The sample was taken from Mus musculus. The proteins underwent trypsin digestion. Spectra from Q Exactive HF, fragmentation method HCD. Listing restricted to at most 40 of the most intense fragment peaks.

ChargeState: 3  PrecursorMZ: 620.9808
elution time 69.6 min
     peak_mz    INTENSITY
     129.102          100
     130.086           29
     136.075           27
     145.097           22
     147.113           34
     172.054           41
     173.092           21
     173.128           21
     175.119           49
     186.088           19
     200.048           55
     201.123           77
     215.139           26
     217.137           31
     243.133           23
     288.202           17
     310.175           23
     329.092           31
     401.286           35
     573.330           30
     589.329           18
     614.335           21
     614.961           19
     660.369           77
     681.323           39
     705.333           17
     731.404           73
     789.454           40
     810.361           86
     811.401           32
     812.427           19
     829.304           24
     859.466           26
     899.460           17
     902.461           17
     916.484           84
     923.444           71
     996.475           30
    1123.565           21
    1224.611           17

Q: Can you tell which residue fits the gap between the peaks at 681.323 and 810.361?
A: The peaks are 129.038 apart, matching glutamate (E) with residue mass 129.043.

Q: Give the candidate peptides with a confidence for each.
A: ATSYTITSLIENQEYK (confidence 99%)

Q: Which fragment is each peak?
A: 147.113 [y1], 310.175 [y2], 681.323 [y5], 810.361 [y6], 923.444 [y7], 1123.565 [y9], 1224.611 [y10], 173.092 [b2], 129.102 [y1-H2O], 130.086 [y1-NH3], 145.097 [a2], 136.075 [immonium Y]

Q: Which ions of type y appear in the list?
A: y1, y2, y5, y6, y7, y9 and y10.

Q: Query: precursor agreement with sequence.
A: We calculate m/z 620.9790, so the error is +2.8 ppm.

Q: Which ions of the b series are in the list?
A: b2.

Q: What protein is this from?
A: Titin (Ttn, A2ASS6), residues 23602 to 23617.